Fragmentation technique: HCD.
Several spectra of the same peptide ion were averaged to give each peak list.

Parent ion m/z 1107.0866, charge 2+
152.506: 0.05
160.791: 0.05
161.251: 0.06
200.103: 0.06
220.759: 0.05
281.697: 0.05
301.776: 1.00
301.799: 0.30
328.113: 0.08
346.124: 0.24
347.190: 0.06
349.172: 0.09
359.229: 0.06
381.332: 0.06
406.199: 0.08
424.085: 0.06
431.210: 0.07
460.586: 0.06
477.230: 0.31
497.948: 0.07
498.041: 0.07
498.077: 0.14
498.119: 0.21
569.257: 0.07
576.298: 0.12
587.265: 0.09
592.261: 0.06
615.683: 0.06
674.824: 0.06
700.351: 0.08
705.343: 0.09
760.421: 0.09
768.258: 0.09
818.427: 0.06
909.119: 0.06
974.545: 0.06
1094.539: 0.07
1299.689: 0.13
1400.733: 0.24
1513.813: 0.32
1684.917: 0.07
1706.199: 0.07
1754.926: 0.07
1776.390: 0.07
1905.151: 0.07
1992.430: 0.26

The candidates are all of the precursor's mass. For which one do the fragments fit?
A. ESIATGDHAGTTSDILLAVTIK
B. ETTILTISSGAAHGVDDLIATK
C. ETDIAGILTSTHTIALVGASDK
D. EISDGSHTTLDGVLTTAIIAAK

Best fit: C
Count the b and y ions that match: 0 for A, 0 for B, 11 for C and 0 for D.

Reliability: 99%
Peak assignments:
| m/z | ion |
|---|---|
| 328.11 | b3-H2O |
| 346.12 | b3 |
| 349.17 | y3 |
| 477.23 | y5 |
| 569.26 | b6-H2O |
| 576.30 | y6 |
| 587.27 | b6 |
| 700.35 | b7 |
| 760.42 | y8 |
| 974.55 | y10 |
| 1299.69 | y13 |
| 1400.73 | y14 |
| 1513.81 | y15 |